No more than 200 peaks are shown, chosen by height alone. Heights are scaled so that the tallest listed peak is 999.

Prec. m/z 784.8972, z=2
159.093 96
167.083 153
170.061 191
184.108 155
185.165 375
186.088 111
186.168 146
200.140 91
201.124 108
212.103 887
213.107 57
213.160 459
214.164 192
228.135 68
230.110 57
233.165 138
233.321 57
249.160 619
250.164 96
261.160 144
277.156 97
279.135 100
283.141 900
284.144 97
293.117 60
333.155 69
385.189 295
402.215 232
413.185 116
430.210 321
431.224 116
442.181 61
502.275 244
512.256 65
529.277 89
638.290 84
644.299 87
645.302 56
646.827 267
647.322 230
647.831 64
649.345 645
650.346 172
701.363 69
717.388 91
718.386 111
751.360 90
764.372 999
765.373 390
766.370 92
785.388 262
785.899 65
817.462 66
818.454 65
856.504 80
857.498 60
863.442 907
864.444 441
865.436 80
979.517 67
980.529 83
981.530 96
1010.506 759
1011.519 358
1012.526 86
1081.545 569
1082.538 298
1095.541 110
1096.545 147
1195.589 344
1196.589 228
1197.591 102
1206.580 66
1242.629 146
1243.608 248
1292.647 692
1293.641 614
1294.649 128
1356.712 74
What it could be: {"YIPNAFVDFAANAR": "confident, 99%"}
Chemical formula: C73H105N19O20
Calculated monoisotopic mass: 1567.7783 Da
Precursor error: +1.0 ppm
Intensity explained: 62%
Residues whose order the peaks leave open: Y1-I2, A10-R14
Fragment assignments: PN-28 internal = 184.108, NA internal = 186.088, PN internal = 212.103, PN internal+i = 213.107, a2 = 249.160, a2+i = 250.164, b2 = 277.156, PNA internal = 283.141, PNA internal+i = 284.144, NAF internal = 333.155, PNAF internal = 430.210, y5 = 502.275, PNAFV internal = 529.277, y12(2+) = 646.827, y6 = 649.345, y6+i = 650.346, y7 = 764.372, y7+i = 765.373, y7+2i = 766.370, y8 = 863.442, y8+i = 864.444, y9 = 1010.506, y10 = 1081.545, y11 = 1195.589, y11+i = 1196.589, y11+2i = 1197.591, y12 = 1292.647, y12+i = 1293.641, y12+2i = 1294.649

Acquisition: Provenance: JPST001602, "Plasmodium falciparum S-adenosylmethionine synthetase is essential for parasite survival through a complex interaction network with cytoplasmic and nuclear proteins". The sample: organism: Plasmodium falciparum; strain: NF54; extract: streptavidin pull-down of biotinylated proteins; method: nanoLC-MS/MS Orbitrap Exploris 480 DDA positive mode. Digestion was done with trypsin. The method of fragmentation was HCD.